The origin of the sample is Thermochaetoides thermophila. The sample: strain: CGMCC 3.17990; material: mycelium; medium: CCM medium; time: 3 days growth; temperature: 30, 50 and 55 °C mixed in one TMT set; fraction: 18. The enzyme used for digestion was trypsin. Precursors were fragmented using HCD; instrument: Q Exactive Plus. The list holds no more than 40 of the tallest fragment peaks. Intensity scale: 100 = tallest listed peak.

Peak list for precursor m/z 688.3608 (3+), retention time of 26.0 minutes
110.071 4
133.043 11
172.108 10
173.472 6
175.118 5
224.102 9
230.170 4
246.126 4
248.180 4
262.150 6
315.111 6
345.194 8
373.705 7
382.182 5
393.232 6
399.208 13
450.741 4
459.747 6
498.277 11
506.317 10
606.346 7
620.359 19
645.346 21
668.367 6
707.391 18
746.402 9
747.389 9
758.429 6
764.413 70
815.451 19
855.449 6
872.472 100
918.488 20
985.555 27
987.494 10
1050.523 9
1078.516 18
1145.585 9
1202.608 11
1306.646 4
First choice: [TMT6plex]-YLNSGPGC[Carbamidomethyl]IGGLFVHSR (0.99)
PTMs: a TMT 6/10/11-plex tag on the N-terminus and carbamidomethylation on C8; Calculated monoisotopic mass: 2062.0621 Da; Mass error: -0.8 ppm; Bond coverage: 16 of 16; Protein match: Kynureninase (BNA5, G0S6V5); Protein positions: 281-297; Precursor neutral mass: 2062.061 Da
Annotated peaks: 110.071 is imm H; 133.043 is imm C(cam); 175.118 is y1; 230.170 is whole tag; 262.150 is y2; 315.111 is PGC[Carbamidomethyl] internal; 382.182 is y3-17; 393.232 is b1; 399.208 is y3; 498.277 is y4; 506.317 is b2; 620.359 is b3; 645.346 is y5; 707.391 is b4; 746.402 is b5-18; 747.389 is b5-17; 758.429 is y6; 764.413 is b5; 815.451 is y7; 855.449 is y8-17; 872.472 is y8; 918.488 is b7; 985.555 is y9; 1050.523 is a8; 1078.516 is b8; 1145.585 is y10; 1202.608 is y11